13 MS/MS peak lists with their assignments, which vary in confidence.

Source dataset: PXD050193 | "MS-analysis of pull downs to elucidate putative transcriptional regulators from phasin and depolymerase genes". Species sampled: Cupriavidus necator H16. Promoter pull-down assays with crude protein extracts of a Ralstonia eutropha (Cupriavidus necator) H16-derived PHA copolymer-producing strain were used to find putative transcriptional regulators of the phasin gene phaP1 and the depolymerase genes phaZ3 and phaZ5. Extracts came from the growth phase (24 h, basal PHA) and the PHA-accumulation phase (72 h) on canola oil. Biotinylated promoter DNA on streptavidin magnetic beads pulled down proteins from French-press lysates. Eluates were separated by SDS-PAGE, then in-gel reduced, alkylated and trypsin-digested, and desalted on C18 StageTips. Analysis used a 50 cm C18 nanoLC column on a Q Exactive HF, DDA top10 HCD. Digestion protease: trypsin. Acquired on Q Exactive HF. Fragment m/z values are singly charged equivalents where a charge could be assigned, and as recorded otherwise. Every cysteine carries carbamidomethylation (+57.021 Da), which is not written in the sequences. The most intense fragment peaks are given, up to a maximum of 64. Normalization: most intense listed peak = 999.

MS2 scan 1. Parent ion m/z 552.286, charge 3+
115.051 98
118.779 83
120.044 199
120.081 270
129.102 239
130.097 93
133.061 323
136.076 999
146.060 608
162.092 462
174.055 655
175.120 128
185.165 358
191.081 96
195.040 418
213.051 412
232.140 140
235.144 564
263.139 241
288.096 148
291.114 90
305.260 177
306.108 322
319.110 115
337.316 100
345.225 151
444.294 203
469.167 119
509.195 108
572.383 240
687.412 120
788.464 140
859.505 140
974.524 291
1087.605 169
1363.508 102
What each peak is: -
Putative peptide: no reliable match

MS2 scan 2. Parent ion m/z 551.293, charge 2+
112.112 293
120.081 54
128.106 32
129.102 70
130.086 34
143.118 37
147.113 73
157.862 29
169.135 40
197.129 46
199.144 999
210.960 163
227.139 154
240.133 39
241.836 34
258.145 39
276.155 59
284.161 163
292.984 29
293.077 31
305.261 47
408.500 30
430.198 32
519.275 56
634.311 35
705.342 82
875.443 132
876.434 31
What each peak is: -
Putative peptide: unassigned

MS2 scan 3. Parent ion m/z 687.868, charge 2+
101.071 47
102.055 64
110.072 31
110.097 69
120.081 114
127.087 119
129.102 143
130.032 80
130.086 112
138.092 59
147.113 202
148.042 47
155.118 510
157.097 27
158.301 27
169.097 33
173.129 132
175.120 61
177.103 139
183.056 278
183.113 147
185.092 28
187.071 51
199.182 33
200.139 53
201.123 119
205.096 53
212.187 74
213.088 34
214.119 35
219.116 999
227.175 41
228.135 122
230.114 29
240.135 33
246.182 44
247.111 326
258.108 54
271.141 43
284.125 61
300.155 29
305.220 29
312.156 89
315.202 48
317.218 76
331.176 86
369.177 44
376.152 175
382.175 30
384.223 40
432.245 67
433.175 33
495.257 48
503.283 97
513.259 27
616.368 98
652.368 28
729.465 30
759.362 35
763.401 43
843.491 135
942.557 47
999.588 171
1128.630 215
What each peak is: -
Putative peptide: unidentified

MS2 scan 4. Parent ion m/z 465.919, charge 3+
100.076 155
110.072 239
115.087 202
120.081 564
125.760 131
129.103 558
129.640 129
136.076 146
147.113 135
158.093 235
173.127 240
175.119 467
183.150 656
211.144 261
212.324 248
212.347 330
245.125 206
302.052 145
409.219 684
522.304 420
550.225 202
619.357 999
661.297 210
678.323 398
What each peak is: 120.081 -> imm F, 136.076 -> imm Y, 158.093 -> y1-17, 175.119 -> y1, 183.150 -> internal PL-28, 211.144 -> internal PL, 245.125 -> y2-17, 409.219 -> y3, 522.304 -> y4, 550.225 -> internal YRDD, 619.357 -> y5, 661.297 -> b5-17, 678.323 -> b5
Putative peptide: KYRDDVPLFSR - highly likely, 90%
Modified residues: none | Bond coverage: 5 of 10 | Protein's organism: Cupriavidus necator | Order not shown by the fragments: K1-D5, F9-S10

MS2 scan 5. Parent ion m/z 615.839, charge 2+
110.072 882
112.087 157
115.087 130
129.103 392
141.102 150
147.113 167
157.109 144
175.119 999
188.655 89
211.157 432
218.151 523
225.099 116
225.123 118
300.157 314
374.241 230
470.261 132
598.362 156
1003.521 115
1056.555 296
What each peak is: -
Putative peptide: no reliable match

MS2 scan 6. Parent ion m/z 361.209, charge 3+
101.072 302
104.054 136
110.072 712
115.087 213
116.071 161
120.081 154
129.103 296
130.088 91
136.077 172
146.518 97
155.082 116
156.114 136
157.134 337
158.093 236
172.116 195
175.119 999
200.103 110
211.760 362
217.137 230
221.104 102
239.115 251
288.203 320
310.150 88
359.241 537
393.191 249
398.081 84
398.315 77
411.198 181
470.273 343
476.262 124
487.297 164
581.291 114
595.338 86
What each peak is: 101.072 -> imm Q, 110.072 -> imm H, 155.082 -> b2-18, 158.093 -> y1-17, 175.119 -> y1, 200.103 -> internal AQ, 221.104 -> internal TH-18, 239.115 -> internal TH, 288.203 -> y2, 310.150 -> b3, 359.241 -> y3, 393.191 -> b4-18, 411.198 -> b4, 470.273 -> y4-17, 487.297 -> y4
Putative peptide: ATHTLAQALR - highly likely, 95%
Modified residues: none | Bond coverage: 6 of 9 | Protein's organism: Cupriavidus necator | Order not shown by the fragments: A1-H3, L5-A6

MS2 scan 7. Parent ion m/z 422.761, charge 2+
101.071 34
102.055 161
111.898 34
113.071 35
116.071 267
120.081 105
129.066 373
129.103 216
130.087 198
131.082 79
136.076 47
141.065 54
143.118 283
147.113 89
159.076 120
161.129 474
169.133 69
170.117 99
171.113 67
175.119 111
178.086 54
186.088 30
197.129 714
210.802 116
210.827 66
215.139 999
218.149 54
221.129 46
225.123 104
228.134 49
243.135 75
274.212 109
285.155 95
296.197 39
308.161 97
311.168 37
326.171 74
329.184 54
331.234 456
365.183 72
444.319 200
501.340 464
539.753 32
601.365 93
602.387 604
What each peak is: -
Putative peptide: no peptide assigned

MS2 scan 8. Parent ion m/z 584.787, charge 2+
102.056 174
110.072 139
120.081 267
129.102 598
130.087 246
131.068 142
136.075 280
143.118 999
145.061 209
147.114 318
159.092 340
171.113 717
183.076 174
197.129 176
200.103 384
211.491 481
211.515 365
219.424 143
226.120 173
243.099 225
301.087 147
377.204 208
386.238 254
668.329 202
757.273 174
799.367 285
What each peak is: 102.056 -> imm E, 129.102 -> y1-18, 130.087 -> y1-17, 136.075 -> imm Y, 143.118 -> a2, 147.114 -> y1, 171.113 -> b2, 200.103 -> internal AQ, 377.204 -> y3, 668.329 -> y6, 799.367 -> y7
Putative peptide: GLAQMAGYTEK - highly likely, 90%
Modified residues: none | Bond coverage: 5 of 10 | Protein's organism: Cupriavidus necator | Order not shown by the fragments: G1-L2, A3-Q4, A6-Y8, T9-E10

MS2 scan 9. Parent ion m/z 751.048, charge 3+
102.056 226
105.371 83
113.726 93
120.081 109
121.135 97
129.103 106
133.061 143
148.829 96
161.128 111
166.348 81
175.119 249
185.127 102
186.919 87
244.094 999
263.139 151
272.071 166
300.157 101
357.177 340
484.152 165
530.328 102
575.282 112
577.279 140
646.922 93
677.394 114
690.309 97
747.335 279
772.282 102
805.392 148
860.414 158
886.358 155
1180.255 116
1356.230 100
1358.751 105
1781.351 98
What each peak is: -
Putative peptide: unknown

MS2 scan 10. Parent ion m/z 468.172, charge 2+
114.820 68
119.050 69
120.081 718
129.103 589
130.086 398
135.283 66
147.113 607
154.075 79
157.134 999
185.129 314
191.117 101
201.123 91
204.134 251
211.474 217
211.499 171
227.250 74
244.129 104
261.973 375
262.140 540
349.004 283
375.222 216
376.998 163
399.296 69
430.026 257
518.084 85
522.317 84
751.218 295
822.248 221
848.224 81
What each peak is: -
Putative peptide: unassigned

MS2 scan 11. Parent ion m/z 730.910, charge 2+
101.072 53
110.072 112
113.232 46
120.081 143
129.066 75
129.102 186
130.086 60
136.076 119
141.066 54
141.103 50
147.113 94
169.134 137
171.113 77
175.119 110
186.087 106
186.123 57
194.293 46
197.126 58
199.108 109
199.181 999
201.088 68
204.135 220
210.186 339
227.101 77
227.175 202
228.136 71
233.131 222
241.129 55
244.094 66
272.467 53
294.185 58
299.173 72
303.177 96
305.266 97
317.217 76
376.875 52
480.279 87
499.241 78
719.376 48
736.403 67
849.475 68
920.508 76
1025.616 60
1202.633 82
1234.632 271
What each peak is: 101.072 -> imm Q, 129.066 -> internal GA, 129.102 -> y1-18, 130.086 -> y1-17, 136.076 -> imm Y, 147.113 -> y1, 171.113 -> internal IG, 186.087 -> internal GGA, 186.123 -> y2-18, 199.181 -> a2, 201.088 -> internal AE, 204.135 -> y2, 227.175 -> b2, 299.173 -> internal IGGA, 317.217 -> y3, 480.279 -> y4, 719.376 -> y6-17, 736.403 -> y6, 849.475 -> y7, 920.508 -> y8, 1234.632 -> y12
Putative peptide: LIGGAEALQQYLGK - almost certain, 99%
Modified residues: none | Bond coverage: 8 of 13 | Protein's organism: Cupriavidus necator | Order not shown by the fragments: G3-E6

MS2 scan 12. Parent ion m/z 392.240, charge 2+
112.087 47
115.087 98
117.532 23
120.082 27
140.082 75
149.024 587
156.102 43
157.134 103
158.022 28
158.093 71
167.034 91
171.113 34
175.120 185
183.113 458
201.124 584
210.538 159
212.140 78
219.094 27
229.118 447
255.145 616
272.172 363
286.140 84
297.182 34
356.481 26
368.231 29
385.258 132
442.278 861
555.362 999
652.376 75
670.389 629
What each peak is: 112.087 -> imm R-17, 158.093 -> y1-17, 171.113 -> internal LG, 175.120 -> y1, 201.124 -> a2, 229.118 -> b2, 255.145 -> y2-17, 272.172 -> y2, 286.140 -> internal DLG, 368.231 -> y3-17, 385.258 -> y3, 442.278 -> y4, 555.362 -> y5, 652.376 -> y6-18, 670.389 -> y6
Putative peptide: LDLGLPR - almost certain, 98%
Modified residues: none | Bond coverage: 6 of 6 | Order not shown by the fragments: none

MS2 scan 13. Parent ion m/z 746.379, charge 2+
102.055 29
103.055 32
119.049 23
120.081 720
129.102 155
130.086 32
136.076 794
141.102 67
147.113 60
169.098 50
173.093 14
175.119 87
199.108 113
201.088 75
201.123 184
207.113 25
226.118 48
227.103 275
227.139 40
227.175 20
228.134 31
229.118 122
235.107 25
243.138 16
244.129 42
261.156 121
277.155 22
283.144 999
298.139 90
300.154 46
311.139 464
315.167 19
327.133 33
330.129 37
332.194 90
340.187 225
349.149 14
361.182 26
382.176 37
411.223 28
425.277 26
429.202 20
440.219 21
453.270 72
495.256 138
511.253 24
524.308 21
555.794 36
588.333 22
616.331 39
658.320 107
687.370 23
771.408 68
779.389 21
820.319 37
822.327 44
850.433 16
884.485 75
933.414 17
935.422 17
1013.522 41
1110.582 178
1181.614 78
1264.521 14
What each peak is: -
Putative peptide: no peptide assigned